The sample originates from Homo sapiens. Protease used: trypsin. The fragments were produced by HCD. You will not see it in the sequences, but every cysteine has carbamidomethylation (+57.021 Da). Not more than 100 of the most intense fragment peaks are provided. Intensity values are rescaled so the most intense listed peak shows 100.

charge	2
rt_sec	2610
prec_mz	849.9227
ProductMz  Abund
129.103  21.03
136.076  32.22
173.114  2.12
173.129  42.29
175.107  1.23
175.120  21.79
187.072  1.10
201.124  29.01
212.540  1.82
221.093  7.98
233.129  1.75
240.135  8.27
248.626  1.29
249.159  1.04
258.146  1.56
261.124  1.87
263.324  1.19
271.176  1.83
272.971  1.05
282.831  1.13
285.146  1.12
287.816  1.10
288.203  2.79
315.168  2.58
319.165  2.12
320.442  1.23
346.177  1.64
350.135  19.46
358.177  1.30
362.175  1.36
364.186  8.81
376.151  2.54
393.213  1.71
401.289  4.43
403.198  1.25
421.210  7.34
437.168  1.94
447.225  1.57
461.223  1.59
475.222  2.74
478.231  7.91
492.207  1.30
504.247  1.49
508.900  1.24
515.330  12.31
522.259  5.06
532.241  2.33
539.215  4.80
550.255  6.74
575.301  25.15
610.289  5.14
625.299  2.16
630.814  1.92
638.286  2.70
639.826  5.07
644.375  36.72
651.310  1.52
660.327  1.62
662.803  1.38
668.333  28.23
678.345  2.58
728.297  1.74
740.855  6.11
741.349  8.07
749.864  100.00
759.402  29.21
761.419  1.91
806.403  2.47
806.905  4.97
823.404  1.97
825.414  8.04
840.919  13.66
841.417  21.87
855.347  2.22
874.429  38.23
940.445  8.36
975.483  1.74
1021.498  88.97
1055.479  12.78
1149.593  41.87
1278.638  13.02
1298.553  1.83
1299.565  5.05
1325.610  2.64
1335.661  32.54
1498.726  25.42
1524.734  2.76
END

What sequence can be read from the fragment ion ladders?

The precursor has m/z 849.9227 and charge 2+, which gives a neutral mass of 1697.831 Da.

y-ion series, C-terminus onward, starting at 19.018 (water plus a proton):
y1 175.120: +156.102 = R
y2 288.203: +113.083 = L/I
y3 401.289: +113.086 = L/I
y4 515.330: +114.041 = N
y5 644.375: +129.045 = E
y6 759.402: +115.027 = D
y7 874.429: +115.027 = D
y8 1021.498: +147.069 = F
y9 1149.593: +128.095 = K
y10 1278.638: +129.045 = E
y11 1335.661: +57.023 = G
y12 1498.726: +163.065 = Y
What is left from the last y ion to MH+: 200.11 = perhaps L/I + S, or T + V (order unknown)

b series from the N-terminal end, starting value H+ (1.007):
b2 201.124: +200.117 = perhaps L/I + S, or T + V (order unknown)
b3 364.186: +163.062 = Y
b4 421.210: +57.024 = G
b5 550.255: +129.045 = E
b6 678.345: +128.090 = K
b7 825.414: +147.069 = F
b8 940.445: +115.031 = D
b9 1055.479: +115.034 = D
b11 1298.553: +243.074 = perhaps D + Q, or E + N (order unknown)
b13 1524.734: +226.181 = a gap consistent with L/I + L/I
Mass difference, last b ion to MH+ minus H2O: 156.09 = R

Result: [gap 200.117]YGEKFDDENLLR, incomplete where a mass is shown. L is written for L/I.

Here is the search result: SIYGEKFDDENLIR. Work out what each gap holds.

SI weighs 200.116, for the gap of 200.117.
Whole peptide: calculated 1697.826 Da, measured 1697.831.

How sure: 99%
Labelled peaks: y12^2+ at 749.864, y8 at 1021.498, a2 at 173.129, y9 at 1149.593, y7 at 874.429, y5 at 644.375, y11 at 1335.661, Imm-Y at 136.076, y6 at 759.402, b2 at 201.124, y11^2+ at 668.333, y12 at 1498.726, y9^2+ at 575.301, prec-NH3^2+ at 841.417, y1 at 175.120, internal YGE at 350.135, prec-H2O^2+ at 840.919, y10 at 1278.638, b9 at 1055.479, y4 at 515.330, b3 at 364.186, b8 at 940.445, internal EK-H2O at 240.135, y12-NH3^2+ at 741.349, b7 at 825.414, internal YG at 221.093, internal YGEK at 478.231, b4 at 421.210, b5 at 550.255, y12-H2O^2+ at 740.855, y10^2+ at 639.826, a5 at 522.259, y3 at 401.289, y2 at 288.203, b13 at 1524.734, b6 at 678.345, internal GEK at 315.168, y13^2+ at 806.403, b5-H2O at 532.241, y10-H2O^2+ at 630.814, b11 at 1298.553, y2-NH3 at 271.176, a4 at 393.213, b3-H2O at 346.177, internal EK at 258.146, b4-H2O at 403.198, internal GE at 187.072